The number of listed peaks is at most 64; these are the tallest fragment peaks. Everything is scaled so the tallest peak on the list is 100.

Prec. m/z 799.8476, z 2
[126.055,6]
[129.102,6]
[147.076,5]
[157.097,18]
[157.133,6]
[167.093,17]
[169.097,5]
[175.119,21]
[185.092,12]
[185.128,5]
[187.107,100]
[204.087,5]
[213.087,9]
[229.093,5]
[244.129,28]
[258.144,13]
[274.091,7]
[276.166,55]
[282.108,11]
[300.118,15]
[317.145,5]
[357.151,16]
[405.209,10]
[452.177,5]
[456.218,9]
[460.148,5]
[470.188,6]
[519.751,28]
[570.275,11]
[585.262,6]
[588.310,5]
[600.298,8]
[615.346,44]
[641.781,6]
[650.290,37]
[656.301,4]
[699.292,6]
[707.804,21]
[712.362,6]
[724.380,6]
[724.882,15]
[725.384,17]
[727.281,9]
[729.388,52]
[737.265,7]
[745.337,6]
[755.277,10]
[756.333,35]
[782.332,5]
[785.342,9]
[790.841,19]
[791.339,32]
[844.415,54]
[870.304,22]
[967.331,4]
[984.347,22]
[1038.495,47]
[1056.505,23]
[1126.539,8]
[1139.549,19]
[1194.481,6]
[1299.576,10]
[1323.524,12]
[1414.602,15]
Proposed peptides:
  SPDC[Carbamidomethyl]TH[Carbamidomethyl]DNPLETR	good
Formula: C63H99N21O26S; Error: +1.0 ppm; Intensity explained: 65%; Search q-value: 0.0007; Protein: Sodium/potassium-transporting ATPase subunit alpha (ATP1A3, F1MR06); Location: 232-244; Protein's organism: Bos taurus; Observed mass: 1597.681 Da; Residues the ladder does not order: P9-L10
Marked peaks: a2 (157.097) | y1 (175.119) | b2 (185.092) | int(PD) (213.087) | y2 (276.166) | b3-H2O (282.108) | b3 (300.118) | y3 (405.209) | b4 (460.148) | y8^2+ (519.751) | y9^2+ (570.275) | y5 (615.346) | y10-NH3^2+ (641.781) | y10^2+ (650.290) | y11-NH3^2+ (699.292) | y11^2+ (707.804) | y6-NH3 (712.362) | a6 (727.281) | y6 (729.388) | b6-H2O (737.265) | b6 (755.277) | y12^2+ (756.333) | parent-H2O^2+ (790.841) | parent-NH3^2+ (791.339) | y7 (844.415) | b7 (870.304) | b8 (984.347) | y8 (1038.495) | y9 (1139.549) | b10 (1194.481) | y10 (1299.576) | b11 (1323.524) | y11 (1414.602)

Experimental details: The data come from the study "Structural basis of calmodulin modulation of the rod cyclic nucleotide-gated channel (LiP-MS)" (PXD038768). This sample is of Bos taurus origin. Sample details: material: rod outer segment membranes. Proteolysis was carried out with trypsin. Mass spectrometer: Orbitrap Exploris 480. Fragmentation method: HCD.